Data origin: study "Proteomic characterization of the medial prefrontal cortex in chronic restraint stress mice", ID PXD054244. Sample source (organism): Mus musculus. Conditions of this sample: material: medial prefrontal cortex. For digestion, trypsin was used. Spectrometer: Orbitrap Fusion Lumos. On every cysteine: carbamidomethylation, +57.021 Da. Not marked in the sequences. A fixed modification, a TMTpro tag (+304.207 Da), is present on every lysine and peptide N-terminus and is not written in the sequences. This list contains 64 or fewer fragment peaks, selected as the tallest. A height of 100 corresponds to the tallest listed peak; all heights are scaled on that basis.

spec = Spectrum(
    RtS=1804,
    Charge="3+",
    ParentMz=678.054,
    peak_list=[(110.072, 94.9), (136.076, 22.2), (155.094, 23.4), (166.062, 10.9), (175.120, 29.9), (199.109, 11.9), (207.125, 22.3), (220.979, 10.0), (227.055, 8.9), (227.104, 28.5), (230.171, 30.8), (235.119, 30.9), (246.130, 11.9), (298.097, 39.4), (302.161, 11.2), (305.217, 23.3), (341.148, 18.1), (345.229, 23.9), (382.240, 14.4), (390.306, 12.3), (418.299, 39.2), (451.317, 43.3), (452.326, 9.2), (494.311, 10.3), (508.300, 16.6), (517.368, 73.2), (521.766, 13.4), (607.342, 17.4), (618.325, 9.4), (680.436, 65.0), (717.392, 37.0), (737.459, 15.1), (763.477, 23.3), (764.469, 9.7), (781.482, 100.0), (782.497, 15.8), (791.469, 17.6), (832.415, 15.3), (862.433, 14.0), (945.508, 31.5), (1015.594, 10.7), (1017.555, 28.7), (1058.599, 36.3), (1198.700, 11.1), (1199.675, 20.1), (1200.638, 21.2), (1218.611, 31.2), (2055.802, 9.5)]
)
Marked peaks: {"451.32": "y1 +K", "791.47": "y4 +NPE", "1017.56": "y6 +PE", "418.30": "b1 +L", "517.37": "b2 +V", "680.44": "b3 +Y", "781.48": "b4 +T", "1015.59": "b6 +PH", "508.30": "b6²⁺", "763.48": "b4-H2O", "390.31": "a1", "199.11": "int. TP", "207.13": "int. PH-CO", "227.10": "int. PE", "235.12": "int. PH", "341.15": "int. PEN", "110.07": "imm. H", "136.08": "imm. Y", "305.22": "cleaved tag"}
Proposed peptides:
- LVYTPHPENPEK - 99%
Modifications: only the fixed ones
Chemical formula: C81[13C]14H148N18[15N]4O26
Monoisotopic mass: 2031.1286 Da
Share of listed intensity explained: 56%
Bond coverage: 7 of 11
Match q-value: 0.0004
From protein: PRELI domain containing protein 3A (Prelid3a, Q8VE85)
Position in protein: 110-121
Organism: Mus musculus